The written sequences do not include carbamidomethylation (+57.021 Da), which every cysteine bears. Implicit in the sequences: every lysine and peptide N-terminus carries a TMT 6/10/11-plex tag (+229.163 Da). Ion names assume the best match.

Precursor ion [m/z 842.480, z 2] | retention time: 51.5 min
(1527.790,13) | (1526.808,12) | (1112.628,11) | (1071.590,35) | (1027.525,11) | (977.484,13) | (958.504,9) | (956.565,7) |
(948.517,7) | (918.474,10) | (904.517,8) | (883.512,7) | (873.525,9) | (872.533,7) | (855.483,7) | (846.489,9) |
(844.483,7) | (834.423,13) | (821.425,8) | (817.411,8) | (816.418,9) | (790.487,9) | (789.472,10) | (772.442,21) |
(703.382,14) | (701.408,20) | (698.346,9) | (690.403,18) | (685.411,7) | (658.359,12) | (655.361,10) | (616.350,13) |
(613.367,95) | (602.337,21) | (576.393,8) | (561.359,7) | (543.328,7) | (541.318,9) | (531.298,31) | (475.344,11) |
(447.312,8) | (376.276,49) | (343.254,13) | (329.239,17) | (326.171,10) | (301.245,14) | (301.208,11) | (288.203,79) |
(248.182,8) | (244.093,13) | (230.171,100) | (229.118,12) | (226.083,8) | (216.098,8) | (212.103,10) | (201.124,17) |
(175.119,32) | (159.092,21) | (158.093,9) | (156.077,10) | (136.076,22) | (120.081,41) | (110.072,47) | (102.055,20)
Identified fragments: 175.119 y1 +R | 288.203 y2 +L | 613.367 y5 +PLD | 329.239 b1 +V | 531.298 b3 +SD | 602.337 b4 +A | 701.408 b5 +V | 772.442 b6 +A | 956.565 b8 +AL | 1071.590 b9 +D | 158.093 y1-NH3 | 301.245 a1 | 326.171 LDP internal | 230.171 whole tag
Interpretation: VSDAVAALDPLDLR
ID confidence: firm
Protein match: Myomesin-2 (MYOM2, P54296)
Location: 471-484
Organism: Homo sapiens
Observed mass: 1682.945 Da
Order not shown by the fragments: S2-D3, A7-L8, P10-D12

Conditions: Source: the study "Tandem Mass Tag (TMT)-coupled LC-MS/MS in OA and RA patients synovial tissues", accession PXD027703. Species sampled: Homo sapiens. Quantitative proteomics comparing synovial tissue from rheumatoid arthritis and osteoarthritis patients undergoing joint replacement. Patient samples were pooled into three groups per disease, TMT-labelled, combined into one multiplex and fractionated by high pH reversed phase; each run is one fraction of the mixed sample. Recorded for this sample: run type: fraction series; material: synovial tissue; mixed groups: rheumatoid arthritis pools and osteoarthritis pools; extract: high pH reversed-phase peptide fraction. Digest: trypsin. Tandem mass spectra were obtained on Q Exactive by means of HCD fragmentation.